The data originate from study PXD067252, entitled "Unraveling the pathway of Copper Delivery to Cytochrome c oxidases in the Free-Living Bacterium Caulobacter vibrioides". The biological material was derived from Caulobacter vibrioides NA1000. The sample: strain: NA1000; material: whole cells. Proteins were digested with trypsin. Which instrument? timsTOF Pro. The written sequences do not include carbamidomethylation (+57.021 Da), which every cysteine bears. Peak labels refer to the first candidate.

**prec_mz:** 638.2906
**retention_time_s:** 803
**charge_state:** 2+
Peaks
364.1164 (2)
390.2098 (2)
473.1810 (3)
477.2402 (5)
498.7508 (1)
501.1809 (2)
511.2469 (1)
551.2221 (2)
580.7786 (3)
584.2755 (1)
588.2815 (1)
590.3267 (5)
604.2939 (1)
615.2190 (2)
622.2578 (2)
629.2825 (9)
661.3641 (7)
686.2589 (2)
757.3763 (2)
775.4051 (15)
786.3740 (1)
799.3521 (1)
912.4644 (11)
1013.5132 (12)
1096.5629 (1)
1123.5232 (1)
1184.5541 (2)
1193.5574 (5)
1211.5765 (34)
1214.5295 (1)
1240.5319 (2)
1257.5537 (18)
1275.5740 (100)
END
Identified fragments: b3 (364.1164); y3 (390.2098); a4 (473.1810); y4 (477.2402); y9-17(2+) (498.7508); b4 (501.1809); b5-64 (551.2221); y10(2+) (580.7786); y5 (590.3267); b5 (615.2190); b6-64 (622.2578); parent-18(2+) (629.2825); y6 (661.3641); b6 (686.2589); y7 (775.4051); y8 (912.4644); y9 (1013.5132); parent (1275.5740)
Peptide candidates: {"DM[Oxidation]THNAISNTR": "almost certain, 99%"}
Elemental formula: C49H82N18O20S
Precursor error: -0.5 ppm
Share of listed intensity explained: 72%
Bond coverage: 8 of 10
From protein: TonB-dependent outer membrane receptor (CCNA_01034, A0A0H3C8G9)
Position in protein: 570-580
Taxon: Caulobacter vibrioides